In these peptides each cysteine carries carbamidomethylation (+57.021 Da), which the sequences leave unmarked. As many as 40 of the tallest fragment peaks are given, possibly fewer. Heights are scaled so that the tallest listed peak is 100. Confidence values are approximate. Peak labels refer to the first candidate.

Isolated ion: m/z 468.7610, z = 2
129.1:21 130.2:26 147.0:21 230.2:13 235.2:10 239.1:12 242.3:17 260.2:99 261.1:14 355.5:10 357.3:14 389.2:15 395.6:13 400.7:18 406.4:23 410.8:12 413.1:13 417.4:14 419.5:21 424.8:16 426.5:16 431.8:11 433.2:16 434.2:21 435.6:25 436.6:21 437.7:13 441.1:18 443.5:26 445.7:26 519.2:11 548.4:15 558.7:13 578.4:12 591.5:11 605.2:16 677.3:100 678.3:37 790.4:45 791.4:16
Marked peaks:
129.1 → y1-H2O
235.2 → a2
242.3 → y2-H2O
260.2 → y2
389.2 → y3
677.3 → b5
678.3 → b5 isotope
790.4 → b6
791.4 → b6 isotope
Top hit: VYREELK
Certainty: toss-up
Precursor neutral mass: 935.507 Da

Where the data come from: In terms of species, the sample is from Homo sapiens. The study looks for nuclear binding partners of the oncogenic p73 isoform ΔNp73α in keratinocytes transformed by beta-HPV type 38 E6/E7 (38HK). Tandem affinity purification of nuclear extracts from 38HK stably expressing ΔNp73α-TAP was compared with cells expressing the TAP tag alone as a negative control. Sample details: strain: 38HK (HPV38 E6/E7-transformed keratinocytes); material: nuclear protein extract; extract: tandem affinity purification (IgG then calmodulin). Proteins were subjected to digestion with trypsin. The instrument in this experiment was LTQ Orbitrap Elite; ions were fragmented by CID. Expect fragment mass errors of up to 0.5 m/z.